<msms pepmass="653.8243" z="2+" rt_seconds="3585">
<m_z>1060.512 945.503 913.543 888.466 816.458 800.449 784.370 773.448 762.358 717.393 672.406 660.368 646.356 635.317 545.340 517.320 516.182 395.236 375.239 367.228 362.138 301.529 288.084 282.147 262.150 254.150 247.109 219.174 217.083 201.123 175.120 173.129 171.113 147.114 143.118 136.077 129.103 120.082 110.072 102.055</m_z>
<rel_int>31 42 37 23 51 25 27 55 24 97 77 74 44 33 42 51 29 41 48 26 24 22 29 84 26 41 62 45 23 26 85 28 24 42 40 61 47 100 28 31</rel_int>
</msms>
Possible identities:
* [Formyl]-FADGDLDAVLSR 80%
Precursor neutral mass: 1305.634 Da
Annotation: 120.082 [imm(F)]; 175.120 [y1]; 247.109 [b2]; 262.150 [y2]; 288.084 [int DGD]; 362.138 [b3]; 375.239 [y3]; 516.182 [b5-H2O]; 545.340 [y5]; 660.368 [y6]; 773.448 [y7]; 888.466 [y8]; 945.503 [y9]; 1060.512 [y10]

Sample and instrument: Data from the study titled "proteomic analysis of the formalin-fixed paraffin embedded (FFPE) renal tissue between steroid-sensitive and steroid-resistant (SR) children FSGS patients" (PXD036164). The sample was obtained from Homo sapiens. Sample conditions: material: kidney biopsy, formalin-fixed paraffin-embedded; clinical group: focal segmental glomerulosclerosis (children). The digestion used trypsin. Setup: Q Exactive HF, HCD.